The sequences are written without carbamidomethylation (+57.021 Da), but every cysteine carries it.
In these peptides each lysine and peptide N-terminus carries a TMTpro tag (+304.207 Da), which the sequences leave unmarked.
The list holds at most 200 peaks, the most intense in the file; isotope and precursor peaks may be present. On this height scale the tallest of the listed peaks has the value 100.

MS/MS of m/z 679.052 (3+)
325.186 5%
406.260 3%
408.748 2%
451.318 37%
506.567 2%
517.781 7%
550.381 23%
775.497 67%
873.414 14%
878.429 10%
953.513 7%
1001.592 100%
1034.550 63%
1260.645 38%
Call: NRSSAVDPEPQVK
Posterior probability: 90%
Modified residues: only the fixed ones; Formula: C75[13C]14H149N21[15N]4O28; Matched intensity: 90%; Bond coverage: 4 of 12; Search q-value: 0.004; Protein: Heterochromatin protein 1-binding protein 3 (HP1BP3, Q5SSJ5); Residues: 246-258; Organism: Homo sapiens; Measured neutral mass: 2034.134 Da
Labelled peaks:
m/z 325.19: int PQV
m/z 451.32: y1
m/z 517.78: b7++
m/z 550.38: y2
m/z 775.50: y4
m/z 1001.59: y6
m/z 1034.55: b7
m/z 1260.65: b9

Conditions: Sample source (organism): Homo sapiens. The study asks how cancer-associated fibroblasts make EML4-ALK-driven non-small cell lung cancer cells resistant to ALK kinase inhibitors. Cell-type-specific labelling with amino acid precursors (CTAP) was combined with TMTpro 16-plex expression proteomics to compare cancer cells in monoculture and in coculture with fibroblasts, treated with vehicle (DMSO) or an ALK inhibitor, with 4 replicates each. All runs here are high-pH fractions of one multiplexed pool. Experimental condition: run type: fraction series; extract: whole proteome (no phospho-enrichment); tmt channels: vehicle (DMSO) or ALK inhibitor (AL1), monoculture or coculture with fibroblasts, 4 replicates each; fraction: 10. Peptides were produced with trypsin as the protease. Run on Q Exactive.